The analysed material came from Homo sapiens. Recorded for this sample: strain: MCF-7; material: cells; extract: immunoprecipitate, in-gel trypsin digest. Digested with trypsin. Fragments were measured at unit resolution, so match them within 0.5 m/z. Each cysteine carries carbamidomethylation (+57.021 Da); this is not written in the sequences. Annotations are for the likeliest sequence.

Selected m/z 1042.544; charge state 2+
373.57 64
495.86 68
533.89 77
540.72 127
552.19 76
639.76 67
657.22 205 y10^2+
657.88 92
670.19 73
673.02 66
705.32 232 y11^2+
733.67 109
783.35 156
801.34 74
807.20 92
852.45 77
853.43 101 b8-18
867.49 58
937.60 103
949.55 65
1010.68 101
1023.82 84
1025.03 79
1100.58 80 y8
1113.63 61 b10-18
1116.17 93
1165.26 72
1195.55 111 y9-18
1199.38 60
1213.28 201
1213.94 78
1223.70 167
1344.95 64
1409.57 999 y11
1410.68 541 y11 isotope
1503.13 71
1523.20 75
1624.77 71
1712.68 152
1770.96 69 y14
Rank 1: TLVFTLPVIM(+15.99)FCLEQEK [highly likely, 90%]
Modifications: oxidation on M10
Calculated monoisotopic mass: 2083.0734 Da
Bonds covered: 4 of 16
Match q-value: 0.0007
Species: Homo sapiens
Neutral mass: 2083.073 Da